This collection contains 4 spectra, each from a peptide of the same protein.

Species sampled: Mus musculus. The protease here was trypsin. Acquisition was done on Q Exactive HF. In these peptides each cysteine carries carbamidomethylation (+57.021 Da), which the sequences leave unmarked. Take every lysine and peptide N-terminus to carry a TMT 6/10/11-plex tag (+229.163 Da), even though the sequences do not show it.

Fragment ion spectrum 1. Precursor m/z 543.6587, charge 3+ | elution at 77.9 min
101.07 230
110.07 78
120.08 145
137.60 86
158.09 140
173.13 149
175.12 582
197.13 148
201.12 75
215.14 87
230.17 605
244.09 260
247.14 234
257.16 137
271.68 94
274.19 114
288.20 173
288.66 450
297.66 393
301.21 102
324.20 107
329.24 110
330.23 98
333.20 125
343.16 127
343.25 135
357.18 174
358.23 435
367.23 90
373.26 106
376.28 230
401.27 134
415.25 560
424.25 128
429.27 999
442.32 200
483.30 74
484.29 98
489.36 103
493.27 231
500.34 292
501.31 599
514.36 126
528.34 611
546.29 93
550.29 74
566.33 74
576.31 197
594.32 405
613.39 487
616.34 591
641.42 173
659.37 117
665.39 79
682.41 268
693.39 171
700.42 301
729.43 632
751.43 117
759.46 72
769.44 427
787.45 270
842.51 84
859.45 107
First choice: QALASSILDQVVR
P(correct): 99%
Fragment matches: 429.27 b2; 729.43 y6; 230.17 cleaved tag; 501.31 y4; 616.34 y5; 175.12 y1; 613.39 b4; 358.23 b1; 769.44 b6-H2O; 700.42 b5; 787.45 b6; 682.41 b5-H2O; 244.09 internal DQ; 101.07 imm(Q); 357.18 internal LDQ; 173.13 internal SI-CO; 158.09 y1-NH3; 257.16 y2-NH3; 401.27 a2; 343.16 internal DQV; 514.36 a3; 274.19 y2; 373.26 y3; 330.23 a1; 484.29 y4-NH3; 842.51 y7; 201.12 internal SI; 483.30 y4-H2O; 759.46 a6
Another precursor seems to contribute: ANLLQAEIEELR (3+), giving 288.20 y2; 415.25 b2; 528.34 b3; 546.29 y4; 641.42 b4; 659.37 y5; 859.45 y7

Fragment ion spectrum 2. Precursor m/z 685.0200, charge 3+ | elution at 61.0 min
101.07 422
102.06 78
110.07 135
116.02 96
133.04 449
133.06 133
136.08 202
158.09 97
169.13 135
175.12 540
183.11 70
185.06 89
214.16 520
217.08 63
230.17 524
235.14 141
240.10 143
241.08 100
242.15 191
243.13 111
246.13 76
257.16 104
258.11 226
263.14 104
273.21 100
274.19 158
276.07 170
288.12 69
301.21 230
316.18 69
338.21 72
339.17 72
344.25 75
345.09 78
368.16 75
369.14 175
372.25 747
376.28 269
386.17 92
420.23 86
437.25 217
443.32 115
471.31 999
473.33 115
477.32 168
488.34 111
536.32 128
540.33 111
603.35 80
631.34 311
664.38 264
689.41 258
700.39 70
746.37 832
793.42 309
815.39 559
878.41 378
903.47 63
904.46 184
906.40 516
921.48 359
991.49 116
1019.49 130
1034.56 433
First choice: AAVCDCILQEQVYVR
P(correct): 99%
Fragment matches: 471.31 b3; 746.37 b5; 372.25 b2; 175.12 y1; 230.17 cleaved tag; 214.16 internal LQ-CO; 906.40 b6; 133.04 imm(C(cam)); 1034.56 y8; 101.07 imm(Q); 878.41 a6; 921.48 y7; 631.34 b4; 793.42 y6; 664.38 y5; 301.21 b1; 258.11 internal QE; 437.25 y3; 136.08 imm(Y); 242.15 internal LQ; 904.46 y7-NH3; 276.07 internal CD; 274.19 y2; 240.10 internal QE-H2O; 235.14 internal VY-CO; 1019.49 b7; 536.32 y4; 991.49 a7; 443.32 a3; 257.16 y2-NH3; 263.14 internal VY; 273.21 a1; 158.09 y1-NH3; 386.17 internal QEQ; 420.23 y3-NH3; 603.35 a4; 102.06 imm(E); 368.16 internal QEQ-H2O; 344.25 a2; 903.47 y7-H2O

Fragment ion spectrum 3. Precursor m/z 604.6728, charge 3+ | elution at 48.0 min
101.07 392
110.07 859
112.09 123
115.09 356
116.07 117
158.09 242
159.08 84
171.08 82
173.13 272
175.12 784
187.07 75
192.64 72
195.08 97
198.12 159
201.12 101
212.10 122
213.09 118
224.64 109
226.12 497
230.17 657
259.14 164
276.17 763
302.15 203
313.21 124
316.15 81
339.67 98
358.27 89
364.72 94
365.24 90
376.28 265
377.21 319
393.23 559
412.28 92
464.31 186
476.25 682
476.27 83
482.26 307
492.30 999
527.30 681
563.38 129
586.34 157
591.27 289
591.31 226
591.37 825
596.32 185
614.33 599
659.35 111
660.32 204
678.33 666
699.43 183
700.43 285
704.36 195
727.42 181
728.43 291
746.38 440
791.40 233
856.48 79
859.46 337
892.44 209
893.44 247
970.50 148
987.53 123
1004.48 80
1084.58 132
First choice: YVVHPQISALNADR
P(correct): 99%
Fragment matches: 492.30 b2; 110.07 imm(H); 591.37 b3; 175.12 y1; 230.17 cleaved tag; 393.23 b1; 746.38 y7; 101.07 imm(Q); 859.46 y8; 728.43 b4; 700.43 a4; 158.09 y1-NH3; 464.31 a2; 970.50 y9-NH3; 1084.58 y10; 563.38 a3; 987.53 y9; 112.09 imm(R-NH3); 659.35 y6; 364.72 b4 2+; 365.24 a1
Another precursor seems to contribute: M(ox)VDSLQTSLDAETR (3+), giving 276.17 y2; 476.25 y4; 476.27 b2; 591.27 y5; 591.31 b3; 678.33 b4; 704.36 y6; 892.44 y8

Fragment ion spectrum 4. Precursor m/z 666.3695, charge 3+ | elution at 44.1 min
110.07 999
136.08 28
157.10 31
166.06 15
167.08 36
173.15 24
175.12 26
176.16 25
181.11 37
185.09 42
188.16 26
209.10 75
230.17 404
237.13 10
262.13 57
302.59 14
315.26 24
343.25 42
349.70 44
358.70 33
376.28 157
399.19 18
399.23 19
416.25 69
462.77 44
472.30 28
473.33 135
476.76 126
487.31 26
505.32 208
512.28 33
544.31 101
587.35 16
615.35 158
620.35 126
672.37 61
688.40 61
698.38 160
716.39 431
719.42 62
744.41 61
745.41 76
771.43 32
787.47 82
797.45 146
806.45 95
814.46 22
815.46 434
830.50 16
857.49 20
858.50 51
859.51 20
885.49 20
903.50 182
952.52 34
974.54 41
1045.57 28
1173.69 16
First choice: WQATVHAAPSVDEK
P(correct): 99%
Fragment matches: 110.07 imm(H); 815.46 b5; 716.39 b4; 230.17 cleaved tag; 505.32 y2; 903.50 y6; 698.38 b4-H2O; 615.35 b3; 376.28 y1; 797.45 b5-H2O; 476.76 b6 2+; 620.35 y3; 544.31 b2; 806.45 y5; 787.47 a5; 209.10 internal HA; 416.25 b1; 719.42 y4; 688.40 a4; 185.09 internal PS; 974.54 y7; 181.11 internal HA-CO; 167.08 internal PS-H2O; 952.52 b6; 512.28 b7 2+; 157.10 internal PS-CO; 1045.57 y8; 487.31 y2-H2O; 885.49 y6-H2O; 399.19 internal PSVD; 587.35 a3; 237.13 internal VH

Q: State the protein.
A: Large ribosomal subunit protein mL65 (Mrps30, Q9D0G0).

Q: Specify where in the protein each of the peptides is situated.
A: WQATVHAAPSVDEK (66-79), YVVHPQISALNADR (91-104), AAVCDCILQEQVYVR (138-152), QALASSILDQVVR (164-176).

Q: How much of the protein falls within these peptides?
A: The sequence coverage is 56 of 442 residues, equal to 13%.